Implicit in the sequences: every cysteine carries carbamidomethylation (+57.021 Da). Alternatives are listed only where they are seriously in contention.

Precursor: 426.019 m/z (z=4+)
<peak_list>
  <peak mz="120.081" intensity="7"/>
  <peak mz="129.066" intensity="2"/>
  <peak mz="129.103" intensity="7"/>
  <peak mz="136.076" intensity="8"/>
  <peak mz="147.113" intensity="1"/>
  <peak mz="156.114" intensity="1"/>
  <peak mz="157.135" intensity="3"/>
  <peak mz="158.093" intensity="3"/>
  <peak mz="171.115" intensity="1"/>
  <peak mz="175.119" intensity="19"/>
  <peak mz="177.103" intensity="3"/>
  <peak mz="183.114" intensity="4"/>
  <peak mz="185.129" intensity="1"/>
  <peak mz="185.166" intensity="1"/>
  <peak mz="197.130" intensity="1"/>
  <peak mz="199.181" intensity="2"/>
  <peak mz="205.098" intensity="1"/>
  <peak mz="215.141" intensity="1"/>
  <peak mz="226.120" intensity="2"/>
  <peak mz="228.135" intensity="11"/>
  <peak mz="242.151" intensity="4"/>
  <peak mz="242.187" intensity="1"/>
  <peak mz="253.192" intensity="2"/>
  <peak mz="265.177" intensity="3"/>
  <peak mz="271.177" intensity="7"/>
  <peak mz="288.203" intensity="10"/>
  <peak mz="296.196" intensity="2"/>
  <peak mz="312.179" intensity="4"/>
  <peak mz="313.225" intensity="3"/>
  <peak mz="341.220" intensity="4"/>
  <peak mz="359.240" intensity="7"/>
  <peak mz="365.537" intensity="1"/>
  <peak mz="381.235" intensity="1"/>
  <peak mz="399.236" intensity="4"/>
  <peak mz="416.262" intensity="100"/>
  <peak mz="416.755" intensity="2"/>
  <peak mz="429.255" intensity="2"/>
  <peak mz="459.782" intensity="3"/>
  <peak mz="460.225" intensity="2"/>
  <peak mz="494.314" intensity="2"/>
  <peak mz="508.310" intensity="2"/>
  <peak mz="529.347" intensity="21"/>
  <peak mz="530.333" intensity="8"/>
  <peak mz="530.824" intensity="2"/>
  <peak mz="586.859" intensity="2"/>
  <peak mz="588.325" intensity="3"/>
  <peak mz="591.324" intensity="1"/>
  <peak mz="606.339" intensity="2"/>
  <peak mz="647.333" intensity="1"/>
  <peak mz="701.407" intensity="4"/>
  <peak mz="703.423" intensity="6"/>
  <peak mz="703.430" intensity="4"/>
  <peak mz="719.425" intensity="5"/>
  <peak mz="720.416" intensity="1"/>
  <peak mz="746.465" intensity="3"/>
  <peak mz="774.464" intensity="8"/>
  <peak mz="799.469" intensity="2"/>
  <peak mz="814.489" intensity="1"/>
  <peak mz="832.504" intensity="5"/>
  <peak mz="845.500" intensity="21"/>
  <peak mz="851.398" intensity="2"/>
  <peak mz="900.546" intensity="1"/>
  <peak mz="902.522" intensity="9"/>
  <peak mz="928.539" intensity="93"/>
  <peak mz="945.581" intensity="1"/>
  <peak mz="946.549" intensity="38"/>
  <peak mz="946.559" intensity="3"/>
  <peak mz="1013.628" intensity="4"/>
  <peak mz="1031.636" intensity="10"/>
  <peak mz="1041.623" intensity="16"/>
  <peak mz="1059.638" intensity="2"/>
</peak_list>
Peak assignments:
y1 +R: 175.12
y2 +I: 288.20
y3 +A: 359.24
y4 +G: 416.26
y5 +I: 529.35
y5^2+: 265.18
b2 +AG: 129.07
b3 +V: 228.14
b4 +L: 341.22
b7 +KPH: 703.42
b8 +A: 774.46
b9 +A: 845.50
b10 +T: 946.55
b11 +L: 1059.64
b12^2+ +L: 586.86
y1-NH3: 158.09
y2-NH3: 271.18
y4-NH3: 399.24
b10-H2O: 928.54
b11-H2O: 1041.62
a4: 313.23
a8: 746.47
a11: 1031.64
AI-CO internal: 157.14
IG internal: 171.12
AI internal: 185.13
TL-H2O internal: 197.13
TL internal: 215.14
IGA internal: 242.15
LK internal: 242.19
PHAATL internal: 591.32
Rank 1: AGVLKPHAATLLIGAIR, confident
Modifications: none
Molecular formula: C78H137N23O19
Cleavages seen: 13 of 16
Stretches of unproven order: A1-G2, K5-H7

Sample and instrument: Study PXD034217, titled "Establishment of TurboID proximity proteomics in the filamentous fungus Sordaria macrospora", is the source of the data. Taxon: Sordaria macrospora. The sample: material: mycelium; medium: Sordaria Westergaard's medium with 50 nM biotin and 40 mg/L arginine; time: 4 days growth; treatment: biotin boost 10 µM, 30 min; extract: biotin affinity purification (Strep-Tactin). Protein digestion was performed with trypsin. Measurements were performed with Q Exactive HF as the instrument. The software merged each recognised isotope cluster into one peak at charge 1.